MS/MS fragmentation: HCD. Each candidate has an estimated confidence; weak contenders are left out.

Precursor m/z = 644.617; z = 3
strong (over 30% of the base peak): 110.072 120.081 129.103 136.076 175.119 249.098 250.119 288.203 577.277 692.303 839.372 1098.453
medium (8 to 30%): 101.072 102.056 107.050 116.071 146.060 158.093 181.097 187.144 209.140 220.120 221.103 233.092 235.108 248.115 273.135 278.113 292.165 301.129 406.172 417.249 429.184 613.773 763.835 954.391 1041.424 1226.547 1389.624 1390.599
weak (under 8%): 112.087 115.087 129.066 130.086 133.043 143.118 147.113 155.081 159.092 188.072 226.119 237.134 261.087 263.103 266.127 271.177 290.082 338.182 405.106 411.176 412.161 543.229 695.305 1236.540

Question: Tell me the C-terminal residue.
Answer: The residue is arginine (R).

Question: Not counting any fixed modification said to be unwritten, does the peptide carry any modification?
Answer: Yes, the following: carbamidomethylation on C12.

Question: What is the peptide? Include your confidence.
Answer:
1) NYQHYKGSDFDC(cam)ELR (0.99)

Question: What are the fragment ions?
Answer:
175.119,y1
288.203,y2
417.249,y3
577.277,y4
692.303,y5
839.372,y6
954.391,y7
1041.424,y8
1098.453,y9
1226.547,y10
613.773,y10++
1389.624,y11
695.305,y11++
763.835,y12++
278.113,b2
406.172,b3
543.229,b4
158.093,y1-NH3
271.177,y2-NH3
261.087,b2-NH3
250.119,a2
235.108,int. DF-CO
263.103,int. DF
266.127,int. QH
273.135,int. HY-CO
290.082,int. C(cam)E
292.165,int. YK
301.129,int. HY
405.106,int. DC(cam)E
101.072,immonium Q
102.056,immonium E
110.072,immonium H
112.087,immonium R-NH3
120.081,immonium F
133.043,immonium C(cam)
136.076,immonium Y

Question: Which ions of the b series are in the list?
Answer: b2, b3 and b4.

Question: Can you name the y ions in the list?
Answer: y1, y2, y3, y4, y5, y6, y7, y8, y9, y10, y11 and y12.

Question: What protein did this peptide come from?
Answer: Heterogeneous nuclear ribonucleoprotein K (HNRNPK, P61978), residues 134 to 148.

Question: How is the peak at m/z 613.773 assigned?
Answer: Identity of m/z 613.773: y10++ - the last 10 residues (KGSDFDCELR), charge 2+.